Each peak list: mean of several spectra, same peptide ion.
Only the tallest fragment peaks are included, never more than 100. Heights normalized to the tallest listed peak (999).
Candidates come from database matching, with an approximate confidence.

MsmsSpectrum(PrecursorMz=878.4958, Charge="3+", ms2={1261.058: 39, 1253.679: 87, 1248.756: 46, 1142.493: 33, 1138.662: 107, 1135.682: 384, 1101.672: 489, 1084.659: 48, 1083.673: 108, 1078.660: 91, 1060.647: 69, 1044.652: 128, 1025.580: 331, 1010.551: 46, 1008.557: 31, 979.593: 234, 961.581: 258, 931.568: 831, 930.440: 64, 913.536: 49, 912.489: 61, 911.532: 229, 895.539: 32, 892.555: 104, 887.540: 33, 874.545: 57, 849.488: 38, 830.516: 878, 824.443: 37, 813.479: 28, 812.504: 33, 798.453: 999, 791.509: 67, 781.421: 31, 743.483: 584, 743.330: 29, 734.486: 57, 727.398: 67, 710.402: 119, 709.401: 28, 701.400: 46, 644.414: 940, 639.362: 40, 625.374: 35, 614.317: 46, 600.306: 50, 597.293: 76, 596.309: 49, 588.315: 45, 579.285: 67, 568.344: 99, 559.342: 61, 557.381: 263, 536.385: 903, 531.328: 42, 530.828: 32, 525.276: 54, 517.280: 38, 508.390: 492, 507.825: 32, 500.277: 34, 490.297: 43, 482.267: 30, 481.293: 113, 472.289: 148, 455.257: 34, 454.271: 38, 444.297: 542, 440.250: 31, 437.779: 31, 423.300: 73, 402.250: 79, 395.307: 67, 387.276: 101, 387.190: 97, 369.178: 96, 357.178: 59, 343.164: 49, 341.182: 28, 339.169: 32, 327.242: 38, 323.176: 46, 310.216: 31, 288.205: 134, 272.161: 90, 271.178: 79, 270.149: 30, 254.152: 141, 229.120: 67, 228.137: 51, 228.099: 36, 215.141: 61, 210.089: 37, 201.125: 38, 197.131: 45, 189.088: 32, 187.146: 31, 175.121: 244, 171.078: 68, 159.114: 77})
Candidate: M[+15.9949]SRIIM[+15.9949]LIPTGTSVGLTSVSLGVIR - fairly confident
Modifications: oxidation on M1 and oxidation on M6 | Chemical formula: C114H205N31O35S2 | Calculated monoisotopic mass: 2632.4656 Da | Bonds covered: 11 of 24 | Protein's organism: Escherichia coli | Stretches of unproven order: M1-V14
Fragment assignments: 171.078 b2-CH4SO+, 175.121 y1+, 187.146 internal-LT-CO, 189.088 internal-TS, 197.131 internal-LT-H2O, 201.125 internal-SL, 215.141 internal-LT, 254.152 internal-GLT-H2O, 271.178 y2-NH3+, 272.161 internal-GLT, 288.205 y2+, 357.178 internal-PTGT, 387.276 y3+, 444.297 y4+, 557.381 y5+, 644.414 y6+, 743.483 y7+, 812.504 y8-H2O+, 813.479 b7-CH4SO+, 830.516 y8+, 931.568 y9+, 1044.652 y10+, 1101.672 y11+

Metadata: Derived from Escherichia coli. Method used for fragmentation: HCD.